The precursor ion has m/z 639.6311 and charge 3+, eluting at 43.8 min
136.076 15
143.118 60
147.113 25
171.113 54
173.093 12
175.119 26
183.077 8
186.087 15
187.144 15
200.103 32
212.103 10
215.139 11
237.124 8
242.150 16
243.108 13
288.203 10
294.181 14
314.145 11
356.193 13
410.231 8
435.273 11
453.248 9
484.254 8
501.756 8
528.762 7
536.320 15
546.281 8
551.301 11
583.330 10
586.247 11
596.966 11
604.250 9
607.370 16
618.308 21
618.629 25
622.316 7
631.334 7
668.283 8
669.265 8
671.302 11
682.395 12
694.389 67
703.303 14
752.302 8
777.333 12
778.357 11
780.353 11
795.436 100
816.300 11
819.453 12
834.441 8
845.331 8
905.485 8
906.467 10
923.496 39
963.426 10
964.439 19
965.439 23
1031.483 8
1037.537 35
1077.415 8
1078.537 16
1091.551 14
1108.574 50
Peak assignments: 147.113 = y1 +K; 294.181 = y2 +F; 583.330 = y5 +AFA; 682.395 = y6 +V; 819.453 = y7 +H; 410.231 = y7++; 551.301 = y10++ +PNA; 669.265 = b5; 816.300 = b6 +M(ox); 703.303 = b12++; 752.302 = b6-CH4SO; 136.076 = Y immonium
Leading candidate: M(ox)RYDSM(ox)PNAHVAFAFK (confidence 0.90)
Modified residues: oxidation on M1 and oxidation on M6
Chemical formula: C85H125N23O24S2
Monoisotopic mass: 1915.8709 Da
Error: +0.3 ppm
Backbone bonds with an ion: 8 of 15
Species: Ectocarpus siliculosus
Neutral mass: 1915.871 Da
Residues the ladder does not order: M1-S5, P7-A9, F13-A14

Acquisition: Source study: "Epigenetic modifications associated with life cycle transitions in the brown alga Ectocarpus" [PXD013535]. Sampled organism(s): Ectocarpus siliculosus. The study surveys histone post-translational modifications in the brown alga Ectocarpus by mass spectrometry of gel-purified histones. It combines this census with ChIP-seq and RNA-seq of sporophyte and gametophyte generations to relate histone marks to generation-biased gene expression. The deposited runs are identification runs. Cleaved with trypsin. Peptides were fragmented with HCD and the spectra were recorded on Q Exactive HF-X.